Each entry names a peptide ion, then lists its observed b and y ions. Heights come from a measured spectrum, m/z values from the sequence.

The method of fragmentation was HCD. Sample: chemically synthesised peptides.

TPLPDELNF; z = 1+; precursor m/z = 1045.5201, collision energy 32
944.472 = 9.6 = y8
880.441 = 12.8 = b8
847.420 = 12.8 = y7
766.398 = 18.1 = b7
734.336 = 100.0 = y6
653.314 = 40.1 = b6
524.271 = 20.3 = b5
522.256 = 3.6 = y4
393.213 = 4.2 = y3
312.192 = 39.3 = b3
280.129 = 14.0 = y2
199.108 = 32.8 = b2

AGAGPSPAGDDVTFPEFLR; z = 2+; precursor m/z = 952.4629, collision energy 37
1704.823 = 1.0 = y16
1647.801 = 4.4 = y15
1550.749 = 11.9 = y14
1463.717 = 61.3 = y13
1366.664 = 25.7 = y12
1295.627 = 47.7 = y11
1238.605 = 12.1 = y10
1123.578 = 41.1 = y9
1008.551 = 54.0 = y8
909.483 = 57.1 = y7
896.374 = 0.8 = b11
808.435 = 33.3 = y6
781.348 = 1.0 = b10
775.878 = 0.8 = y14 2+
732.362 = 15.3 = y13 2+
666.321 = 0.9 = b9
661.367 = 100.0 = y5
648.317 = 1.4 = y11 2+
609.299 = 3.6 = b8
564.314 = 5.3 = y4
538.262 = 2.5 = b7
441.209 = 7.4 = b6
435.271 = 31.2 = y3
354.177 = 5.7 = b5
288.203 = 9.7 = y2
257.124 = 14.9 = b4
200.103 = 6.7 = b3
175.119 = 33.9 = y1
129.066 = 9.2 = b2

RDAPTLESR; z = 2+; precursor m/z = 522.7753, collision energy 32
888.442 = 17.5 = y8
870.432 = 11.4 = b8
783.400 = 73.6 = b7
773.415 = 29.6 = y7
702.378 = 13.0 = y6
654.357 = 17.5 = b6
605.325 = 2.2 = y5
541.273 = 10.3 = b5
504.278 = 2.4 = y4
435.719 = 0.6 = b8 2+
392.203 = 1.9 = b7 2+
391.194 = 1.5 = y3
351.693 = 2.1 = y6 2+
343.172 = 8.1 = b3
272.135 = 22.3 = b2
262.151 = 100.0 = y2
175.119 = 22.7 = y1

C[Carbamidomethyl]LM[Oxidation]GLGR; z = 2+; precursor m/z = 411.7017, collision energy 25
662.365 = 12.1 = y6
591.263 = 1.0 = b5
549.281 = 100.0 = y5
478.179 = 1.7 = b4
421.157 = 12.3 = b3
402.246 = 69.9 = y4
345.224 = 5.2 = y3
331.686 = 7.0 = y6 2+
275.144 = 6.2 = y5 2+
274.122 = 29.1 = b2
232.140 = 19.4 = y2
175.119 = 7.7 = y1

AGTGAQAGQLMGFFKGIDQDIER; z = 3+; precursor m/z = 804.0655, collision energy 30
1555.757 = 10.2 = y13
1424.717 = 14.4 = y12
1220.627 = 13.0 = y10
1073.559 = 13.8 = y9
1027.012 = 100.0 = y18 2+
962.983 = 76.9 = y17 2+
945.464 = 51.6 = y8
927.464 = 60.3 = y16 2+
898.954 = 11.6 = y15 2+
834.924 = 30.4 = y14 2+
778.382 = 27.1 = y13 2+
775.358 = 16.7 = y6
712.862 = 15.0 = y12 2+
684.351 = 7.8 = y11 2+
660.331 = 27.8 = y5
610.817 = 7.4 = y10 2+
537.283 = 8.9 = y9 2+
532.273 = 5.6 = y4
486.231 = 9.4 = b6
417.246 = 15.7 = y3
358.172 = 17.2 = b5
287.135 = 10.8 = b4
230.114 = 7.8 = b3
175.119 = 25.2 = y1
129.066 = 21.8 = b2

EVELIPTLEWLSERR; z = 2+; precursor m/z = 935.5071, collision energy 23
1539.794 = 17.6 = b13
1286.685 = 28.4 = y10
1024.556 = 19.1 = b9
870.986 = 100.0 = y14 2+
846.458 = 38.9 = y6
756.930 = 66.9 = y12 2+
643.846 = 27.3 = y10 2+
584.329 = 23.8 = b5
471.245 = 35.9 = b4
358.161 = 15.9 = b3
331.220 = 47.2 = y2
175.119 = 25.3 = y1

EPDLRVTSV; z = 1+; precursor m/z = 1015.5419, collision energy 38
898.463 = 11.5 = b8
886.499 = 23.9 = y8
789.446 = 4.8 = y7
674.420 = 100.0 = y6
611.315 = 7.2 = b5

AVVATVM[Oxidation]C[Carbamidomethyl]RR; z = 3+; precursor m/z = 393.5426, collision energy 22
554.292 = 3.8 = y9 2+
504.758 = 100.0 = y8 2+
455.223 = 32.3 = y7 2+
419.705 = 8.4 = y6 2+
270.181 = 2.2 = b3
175.119 = 3.9 = y1
171.113 = 14.6 = b2

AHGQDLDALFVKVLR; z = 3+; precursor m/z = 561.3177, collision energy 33
1288.762 = 7.8 = y11
1173.735 = 5.1 = y10
1167.579 = 1.6 = b11
1068.511 = 6.7 = b10
1060.651 = 20.9 = y9
945.624 = 17.9 = y8
921.442 = 26.6 = b9
874.587 = 24.8 = y7
808.358 = 52.3 = b8
805.954 = 1.5 = y14 2+
761.503 = 100.0 = y6
737.425 = 30.0 = y13 2+
737.321 = 30.2 = b7
708.914 = 2.8 = y12 2+
697.875 = 0.6 = b13 2+
644.885 = 8.6 = y11 2+
622.294 = 8.4 = b6
614.435 = 78.5 = y5
587.371 = 10.5 = y10 2+
530.829 = 6.0 = y9 2+
515.366 = 80.5 = y4
509.210 = 14.1 = b5
473.316 = 16.5 = y8 2+
461.225 = 1.4 = b9 2+
437.797 = 9.4 = y7 2+
404.683 = 6.4 = b8 2+
394.183 = 3.5 = b4
387.271 = 36.5 = y3
381.255 = 29.6 = y6 2+
369.164 = 8.8 = b7 2+
311.651 = 2.4 = b6 2+
307.721 = 10.3 = y5 2+
288.203 = 12.0 = y2
266.125 = 10.0 = b3
258.187 = 6.0 = y4 2+
209.103 = 91.7 = b2
175.119 = 21.8 = y1

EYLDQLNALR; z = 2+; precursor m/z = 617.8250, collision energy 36
942.537 = 68.5 = y8
829.453 = 100.0 = y7
714.426 = 64.6 = y6
586.367 = 47.5 = y5
473.283 = 41.7 = y4
359.240 = 14.8 = y3
293.113 = 30.9 = b2
288.203 = 12.8 = y2
175.119 = 45.4 = y1